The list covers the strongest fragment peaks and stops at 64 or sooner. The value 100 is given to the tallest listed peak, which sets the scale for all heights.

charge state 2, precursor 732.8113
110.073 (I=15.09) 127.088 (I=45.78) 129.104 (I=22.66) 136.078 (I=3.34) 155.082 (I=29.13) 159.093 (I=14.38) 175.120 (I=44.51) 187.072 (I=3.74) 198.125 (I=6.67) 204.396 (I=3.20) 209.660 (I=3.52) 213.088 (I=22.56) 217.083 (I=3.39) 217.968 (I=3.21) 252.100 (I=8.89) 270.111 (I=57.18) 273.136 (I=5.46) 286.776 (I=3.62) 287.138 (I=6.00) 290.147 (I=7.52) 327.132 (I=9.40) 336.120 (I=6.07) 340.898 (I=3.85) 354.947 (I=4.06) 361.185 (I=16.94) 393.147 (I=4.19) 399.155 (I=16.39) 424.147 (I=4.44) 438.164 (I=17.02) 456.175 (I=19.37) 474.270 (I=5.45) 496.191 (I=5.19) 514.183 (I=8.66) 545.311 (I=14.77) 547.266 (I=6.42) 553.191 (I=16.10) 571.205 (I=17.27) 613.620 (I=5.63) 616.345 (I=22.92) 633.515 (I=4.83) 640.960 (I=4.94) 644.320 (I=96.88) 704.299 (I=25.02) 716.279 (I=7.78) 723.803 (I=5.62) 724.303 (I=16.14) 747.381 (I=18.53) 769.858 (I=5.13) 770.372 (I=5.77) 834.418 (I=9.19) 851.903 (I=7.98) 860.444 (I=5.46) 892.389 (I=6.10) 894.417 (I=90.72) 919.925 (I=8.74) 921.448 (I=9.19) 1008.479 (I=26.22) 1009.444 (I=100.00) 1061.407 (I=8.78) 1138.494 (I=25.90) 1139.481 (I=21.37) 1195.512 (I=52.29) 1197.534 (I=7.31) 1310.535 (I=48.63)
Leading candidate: GPDGEDYSPWADR
Est. probability: 0.99
Not ruled out: none
Mods: none | Monoisotopic mass: 1463.5953 Da | Matched intensity: 73% | Bond coverage: 11 of 12 | Protein: BAR/IMD domain-containing adapter protein 2 (BAIAP2, Q9UQB8) | Observed mass: 1463.608 Da
Peak assignments:
127.088: a2
136.078: immonium Y
155.082: b2
159.093: immonium W
175.120: y1
187.072: internal GE
213.088: internal PD
252.100: b3-18
270.111: b3
290.147: y2
327.132: b4
361.185: y3
399.155: internal PDGE
438.164: b5-18
456.175: b5
514.183: internal PDGED
547.266: y4
553.191: b6-18
571.205: b6
644.320: y5
704.299: y12(2+)
723.803: parent-18(2+)
724.303: parent-17(2+)
894.417: y7
1009.444: y8
1138.494: y9
1195.512: y10
1310.535: y11

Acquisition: Source organism: Homo sapiens. Fragmentation technique: HCD.